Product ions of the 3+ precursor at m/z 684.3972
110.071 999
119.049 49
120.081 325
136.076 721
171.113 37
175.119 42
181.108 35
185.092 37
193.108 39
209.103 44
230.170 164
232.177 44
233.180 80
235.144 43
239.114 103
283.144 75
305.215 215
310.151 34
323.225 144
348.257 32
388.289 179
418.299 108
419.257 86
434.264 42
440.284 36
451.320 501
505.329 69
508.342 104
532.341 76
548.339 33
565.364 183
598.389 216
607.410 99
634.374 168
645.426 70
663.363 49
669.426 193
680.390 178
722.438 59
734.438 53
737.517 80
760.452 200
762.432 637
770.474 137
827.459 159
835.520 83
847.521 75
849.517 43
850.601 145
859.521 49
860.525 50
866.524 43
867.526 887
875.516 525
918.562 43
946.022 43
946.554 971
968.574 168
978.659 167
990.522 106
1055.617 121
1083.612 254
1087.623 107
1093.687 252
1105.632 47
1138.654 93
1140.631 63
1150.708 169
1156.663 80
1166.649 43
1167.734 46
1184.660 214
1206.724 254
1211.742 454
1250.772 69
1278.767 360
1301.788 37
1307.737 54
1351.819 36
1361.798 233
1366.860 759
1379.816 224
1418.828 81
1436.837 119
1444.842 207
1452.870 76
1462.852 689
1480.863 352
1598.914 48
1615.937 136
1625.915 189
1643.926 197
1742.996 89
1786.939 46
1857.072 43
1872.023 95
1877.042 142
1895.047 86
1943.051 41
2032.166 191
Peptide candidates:
  (tmtpro)-LSEQLAHTPTAFK(tmtpro) [99%]
Modified residues: a TMTpro tag on the N-terminus and a TMTpro tag on K13
Formula: C81[13C]14H153N19[15N]4O26
Calculated monoisotopic mass: 2050.1708 Da
Precursor mass error: -0.5 ppm
Bond coverage: 12 of 12
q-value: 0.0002
Protein match: Phosphatidylinositol 4-kinase beta (Pi4kb, O08561)
Position in protein: 510-522
Measured neutral mass: 2050.170 Da
Explained peaks: y1 +K(tmtpro) at 451.320, y2 +F at 598.389, y3 +A at 669.426, y4 +T at 770.474, y5 +P at 867.526, y5++ at 434.264, y6 +T at 968.574, y7 +H at 1105.632, b1 +(tmtpro)-L at 418.299, b2 +S at 505.329, b3 +E at 634.374, b4 +Q at 762.432, b5 +L at 875.516, b6 +A at 946.554, b7 +H at 1083.612, b8 +T at 1184.660, y5-H2O at 849.517, y7-H2O at 1087.623, b8-H2O at 1166.649, a4 at 734.438, a5 at 847.521, a6 at 918.562, a7 at 1055.617, a8 at 1156.663, internal AHT at 310.151, immonium H at 110.071, immonium F at 120.081, intact tag at 305.215
Probably co-isolated: (tmtpro)-NIIDVGK(tmtpro)/2 at m/z 683.93, with y2 at 508.342, b2 at 532.341, y3 at 607.410, b3 at 645.426, y4 at 722.438, b4 at 760.452, y5 at 835.520, b5 at 859.521

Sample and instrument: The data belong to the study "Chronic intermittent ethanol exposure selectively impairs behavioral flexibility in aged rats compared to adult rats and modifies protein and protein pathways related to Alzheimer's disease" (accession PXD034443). Sample origin: Rattus norvegicus. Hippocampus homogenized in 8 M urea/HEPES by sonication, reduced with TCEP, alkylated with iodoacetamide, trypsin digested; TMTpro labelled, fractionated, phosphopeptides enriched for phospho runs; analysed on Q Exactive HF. Experimental condition: material: hippocampus; time: young adult (8 weeks old at start); tmt mix: ethanol gavage and water gavage rats; fraction: 9. The digestion used trypsin. Acquired on Q Exactive HF.